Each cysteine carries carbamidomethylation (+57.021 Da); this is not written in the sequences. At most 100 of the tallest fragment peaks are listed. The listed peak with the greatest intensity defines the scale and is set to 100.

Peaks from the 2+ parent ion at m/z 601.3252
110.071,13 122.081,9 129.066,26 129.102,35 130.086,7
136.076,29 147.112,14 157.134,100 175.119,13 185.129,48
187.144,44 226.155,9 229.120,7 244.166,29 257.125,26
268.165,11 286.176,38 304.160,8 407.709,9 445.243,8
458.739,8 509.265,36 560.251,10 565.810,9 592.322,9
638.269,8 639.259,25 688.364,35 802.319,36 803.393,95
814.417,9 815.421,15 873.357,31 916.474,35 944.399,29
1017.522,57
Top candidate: ALTIDKDNSPK - confident, 99%
PTMs: none; Share of listed intensity explained: 64%; Protein match: 3-hydroxyisobutyryl-CoA hydrolase (LOC101263879, A0A3Q7J3Z0); Residues: 325-335; Protein's organism: Solanum lycopersicum; Measured neutral mass: 1200.636 Da
Marked peaks: y1-18 at 129.102; y1-17 at 130.086; y1 at 147.112; a2 at 157.134; b2 at 185.129; y2-18 at 226.155; ID internal at 229.120; y2 at 244.166; b3-18 at 268.165; b3 at 286.176; y4 at 445.243; y8^2 at 458.739; y9^2 at 509.265; y10^2 at 565.810; parent-18^2 at 592.322; y6 at 688.364; y7 at 803.393; y8 at 916.474; y9 at 1017.522

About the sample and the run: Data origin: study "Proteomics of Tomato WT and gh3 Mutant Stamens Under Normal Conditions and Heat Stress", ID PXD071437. Biological source: Solanum lycopersicum. The sample: strain: Micro-Tom; material: stamens from 10 mm floral buds. Protease for the digest: trypsin. Which instrument? Q Exactive.